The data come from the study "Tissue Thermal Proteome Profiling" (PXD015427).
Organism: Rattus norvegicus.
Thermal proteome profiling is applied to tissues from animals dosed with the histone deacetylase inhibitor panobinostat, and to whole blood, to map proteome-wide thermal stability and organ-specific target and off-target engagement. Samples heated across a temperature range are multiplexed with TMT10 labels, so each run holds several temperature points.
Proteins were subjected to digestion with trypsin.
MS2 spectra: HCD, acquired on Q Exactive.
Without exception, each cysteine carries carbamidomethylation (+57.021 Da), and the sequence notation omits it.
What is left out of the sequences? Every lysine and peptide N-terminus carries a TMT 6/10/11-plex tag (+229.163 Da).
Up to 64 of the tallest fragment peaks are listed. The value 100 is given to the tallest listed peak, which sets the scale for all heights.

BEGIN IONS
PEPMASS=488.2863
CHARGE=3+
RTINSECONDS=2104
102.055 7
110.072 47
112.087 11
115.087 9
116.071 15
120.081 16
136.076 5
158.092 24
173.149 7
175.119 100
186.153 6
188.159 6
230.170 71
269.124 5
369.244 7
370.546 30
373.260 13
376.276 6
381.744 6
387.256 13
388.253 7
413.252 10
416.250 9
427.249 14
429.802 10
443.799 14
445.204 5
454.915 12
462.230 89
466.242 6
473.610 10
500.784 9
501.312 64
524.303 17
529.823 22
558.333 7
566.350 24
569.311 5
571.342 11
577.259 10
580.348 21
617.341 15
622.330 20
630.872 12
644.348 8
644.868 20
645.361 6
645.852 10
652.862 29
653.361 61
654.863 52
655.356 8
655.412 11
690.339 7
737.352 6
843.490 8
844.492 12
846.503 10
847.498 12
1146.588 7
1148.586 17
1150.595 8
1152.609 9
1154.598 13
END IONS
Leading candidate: WKIDGTER
Probability: 99%
Next best: -
Mods: only the fixed ones
Intensity explained: 46%
Residues the ladder does not order: none
Peak annotations: 102.055 = imm. E, 112.087 = imm. R-NH3, 158.092 = y1-NH3+, 175.119 = y1+, 230.170 = intact tag, 387.256 = b2++, 388.253 = a1+, 416.250 = b1+, 443.799 = b3++, 445.204 = y4-NH3+, 462.230 = y4+, 501.312 = b4++, 524.303 = y7++, 529.823 = b5++, 571.342 = b6-H2O++, 577.259 = y5+, 580.348 = b6++, 644.868 = b7++, 690.339 = y6+